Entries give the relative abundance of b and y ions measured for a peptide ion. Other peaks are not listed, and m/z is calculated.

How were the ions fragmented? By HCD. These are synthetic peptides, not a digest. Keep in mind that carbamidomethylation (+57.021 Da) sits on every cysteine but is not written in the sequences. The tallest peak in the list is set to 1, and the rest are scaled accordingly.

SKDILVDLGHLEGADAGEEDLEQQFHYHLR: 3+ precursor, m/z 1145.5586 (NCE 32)
175.119,0.69 "y1"
216.134,0.39 "b2"
288.203,0.48 "y2"
331.161,0.79 "b3"
363.196,0.09 "y5++"
386.216,0.09 "b7++"
425.262,0.93 "y3"
444.245,0.72 "b4"
557.329,0.48 "b5"
564.789,0.11 "y8++"
588.325,0.97 "y4"
629.310,0.17 "y9++"
656.398,0.45 "b6"
685.852,0.40 "y10++"
725.384,1.00 "y5"
743.365,0.14 "y11++"
771.425,0.49 "b7"
782.404,0.11 "b15++"
807.887,0.16 "y12++"
872.453,0.73 "y6"
884.509,0.28 "b8"
900.919,0.18 "y14++"
910.955,0.10 "b18++"
936.437,0.57 "y15++"
941.530,0.23 "b9"
993.951,0.09 "y16++"
1000.511,0.52 "y7"
1029.469,0.06 "y17++"
1032.990,0.30 "b20++"
1057.980,0.40 "y18++"
1078.589,0.28 "b10"
1089.532,0.20 "b21++"
1122.501,0.32 "y19++"
1128.570,0.66 "y8"
1154.053,0.15 "b22++"
1179.043,0.44 "y20++"
1191.673,0.29 "b11"
1218.082,0.07 "b23++"
1247.573,0.52 "y21++"
1257.612,0.51 "y9"
1276.083,0.89 "y22++"
1282.112,0.10 "b24++"
1320.716,0.23 "b12"
1332.625,0.76 "y23++"
1355.646,0.10 "b25++"
1370.696,0.37 "y10"
1390.139,0.87 "y24++"
1424.175,0.10 "b26++"
1439.673,0.72 "y25++"
1485.723,0.19 "y11"
1496.215,0.59 "y26++"
1505.707,0.10 "b27++"
1552.757,0.13 "y27++"
1563.801,0.13 "b15"
1574.236,0.10 "b28++"
1614.766,0.14 "y12"
1634.838,0.07 "b16"
1800.830,0.15 "y14"
1871.867,0.13 "y15"

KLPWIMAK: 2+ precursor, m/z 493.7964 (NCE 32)
147.113,0.27 "y1"
218.150,0.07 "y2"
242.186,0.15 "b2"
349.190,0.16 "y3"
373.207,0.39 "y6++"
429.749,0.02 "y7++"
462.274,0.22 "y4"
648.354,0.11 "y5"
745.407,1.00 "y6"
858.491,0.13 "y7"

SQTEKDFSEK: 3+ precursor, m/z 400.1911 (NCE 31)
147.113,1.00 "y1"
216.098,0.36 "b2"
276.155,0.14 "y2"
363.187,0.42 "y3"
377.193,0.15 "y6++"
492.238,0.40 "y8++"
510.256,0.49 "y4"
625.283,0.60 "y5"
753.378,0.52 "y6"
882.420,0.11 "y7"

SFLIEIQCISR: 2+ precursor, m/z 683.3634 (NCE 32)
175.119,0.07 "y1"
235.108,0.78 "b2"
262.151,0.09 "y2"
348.192,0.45 "b3"
375.235,0.04 "y3"
461.276,0.05 "b4"
535.266,0.17 "y4"
590.318,0.04 "b5"
663.324,0.33 "y5"
776.408,0.46 "y6"
905.451,1.00 "y7"
1018.535,0.57 "y8"
1131.619,0.21 "y9"

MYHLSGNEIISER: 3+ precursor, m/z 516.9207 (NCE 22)
175.119,0.02 "y1"
252.642,0.09 "y4++"
304.162,0.03 "y2"
309.184,0.06 "y5++"
391.194,0.42 "y3"
402.179,0.03 "b7++"
432.170,0.02 "b3"
466.700,0.27 "b8++"
504.278,1.00 "y4"
523.242,0.10 "b9++"
545.254,0.02 "b4"
579.784,0.02 "b10++"
617.362,0.17 "y5"
623.300,0.01 "b11++"
627.826,0.01 "y11++"
632.286,0.01 "b5"
689.308,0.02 "b6"
709.357,0.02 "y12++"
746.404,0.02 "y6"
803.350,0.07 "b7"
932.393,0.52 "b8"
1045.477,0.13 "b9"

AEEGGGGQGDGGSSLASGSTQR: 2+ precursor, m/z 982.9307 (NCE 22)
175.119,0.23 "y1"
201.087,0.07 "b2"
303.178,0.09 "y2"
404.225,0.17 "y3"
491.257,0.17 "y4"
501.194,0.08 "b6"
548.279,0.42 "y5"
558.215,0.07 "b7"
635.311,0.79 "y6"
686.274,0.43 "b8"
706.348,0.78 "y7"
761.348,0.15 "y17++"
789.859,0.24 "y18++"
818.370,0.68 "y19++"
819.432,0.19 "y8"
858.322,0.38 "b10"
882.891,1.00 "y20++"
906.464,0.22 "y9"
915.344,0.06 "b11"
947.412,0.07 "y21++"
972.365,0.12 "b12"
993.496,0.22 "y10"
1050.517,0.17 "y11"
1059.397,0.10 "b13"
1107.539,0.45 "y12"
1222.566,0.10 "y13"
1259.513,0.26 "b15"
1279.587,0.50 "y14"
1330.551,0.42 "b16"
1407.646,0.14 "y15"
1417.583,0.11 "b17"
1464.667,0.10 "y16"
1521.689,0.12 "y17"

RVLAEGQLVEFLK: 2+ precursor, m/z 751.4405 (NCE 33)
147.113,0.44 "y1"
256.177,0.02 "b2"
260.197,0.36 "y2"
369.261,0.05 "b3"
377.714,0.12 "b7++"
407.265,0.30 "y3"
434.256,0.38 "b8++"
440.298,0.04 "b4"
483.790,0.25 "b9++"
536.308,0.21 "y4"
548.311,0.18 "b10++"
569.341,0.15 "b5"
621.846,0.04 "b11++"
626.362,0.03 "b6"
635.376,0.06 "y5"
748.460,0.01 "y6"
754.421,0.49 "b7"
867.505,0.58 "b8"
933.540,0.05 "y8"
966.573,0.37 "b9"
1095.616,1.00 "b10"
1242.684,0.47 "b11"
1345.773,0.02 "y12"
1355.768,0.23 "b12"

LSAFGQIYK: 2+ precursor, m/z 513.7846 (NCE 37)
147.113,0.35 "y1"
201.123,0.55 "b2"
272.160,0.07 "b3"
310.176,1.00 "y2"
378.208,0.05 "y6++"
423.260,0.54 "y3"
476.250,0.01 "b5"
551.319,0.10 "y4"
604.309,0.16 "b6"
608.340,0.94 "y5"
755.409,0.67 "y6"
826.446,0.68 "y7"
913.478,0.79 "y8"

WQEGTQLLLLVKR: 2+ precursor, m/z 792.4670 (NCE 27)
175.119,0.31 "y1"
303.214,0.18 "y2"
315.145,0.64 "b2"
402.282,0.23 "y3"
444.188,0.23 "b3"
515.366,0.25 "y4"
628.450,0.27 "y5"
635.398,0.24 "y11++"
699.427,0.23 "y12++"
730.315,0.04 "b6"
741.535,0.32 "y6"
854.619,0.25 "y7"
982.677,0.31 "y8"
1083.725,0.12 "y9"
1140.746,0.43 "y10"
1269.789,1.00 "y11"

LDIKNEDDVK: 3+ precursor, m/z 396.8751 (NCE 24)
147.113,0.18 "y1"
229.118,0.19 "b2"
246.181,0.59 "y2"
361.208,0.08 "y3"
414.709,0.01 "b7++"
424.211,0.33 "y7++"
476.235,0.05 "y4"
480.753,0.57 "y8++"
538.267,1.00 "y9++"
584.340,0.01 "b5"
605.278,0.05 "y5"
719.321,0.37 "y6"
828.410,0.01 "b7"
847.416,0.17 "y7"
943.437,0.03 "b8"

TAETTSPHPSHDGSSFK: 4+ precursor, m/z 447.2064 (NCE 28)
147.113,0.18 "y1"
173.092,1.00 "b2"
302.135,0.08 "b3"
366.837,0.05 "y10+++"
389.180,0.06 "y7++"
399.188,0.20 "y11+++"
428.199,0.32 "y12+++"
432.696,0.05 "y8++"
461.881,0.14 "y13+++"
481.222,0.66 "y9++"
495.564,0.21 "y14+++"
525.267,0.19 "y5"
549.752,0.41 "y10++"
598.278,0.81 "y11++"
640.294,0.18 "y6"
641.794,0.42 "y12++"
692.318,0.65 "y13++"
742.842,0.60 "y14++"
777.353,0.07 "y7"
807.363,0.04 "y15++"
864.385,0.05 "y8"
961.437,0.48 "y9"

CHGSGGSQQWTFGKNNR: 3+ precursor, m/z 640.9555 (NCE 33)
175.119,0.10 "y1"
289.162,0.02 "y2"
294.664,0.05 "y5++"
298.097,0.64 "b2"
322.116,0.05 "b7++"
355.118,0.11 "b3"
368.198,0.18 "y6++"
386.146,0.10 "b8++"
403.205,0.16 "y3"
418.722,0.16 "y7++"
442.150,0.04 "b4"
450.175,0.05 "b9++"
499.172,0.03 "b5"
511.762,0.09 "y8++"
531.300,0.09 "y4"
543.215,0.02 "b10++"
556.193,0.14 "b6"
588.321,0.65 "y5"
643.225,0.17 "b7"
683.337,0.04 "y11++"
735.390,0.81 "y6"
740.358,0.07 "y13++"
771.284,0.23 "b8"
783.874,0.09 "y14++"
812.385,0.38 "y15++"
836.437,1.00 "y7"
899.342,0.39 "b9"
1022.517,0.56 "y8"
1150.575,0.15 "y9"

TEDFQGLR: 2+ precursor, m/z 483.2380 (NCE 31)
175.119,0.17 "y1"
231.098,0.32 "b2"
288.203,0.02 "y2"
345.224,0.24 "y3"
346.124,0.19 "b3"
473.283,0.18 "y4"
620.352,0.32 "y5"
735.378,1.00 "y6"
864.421,0.14 "y7"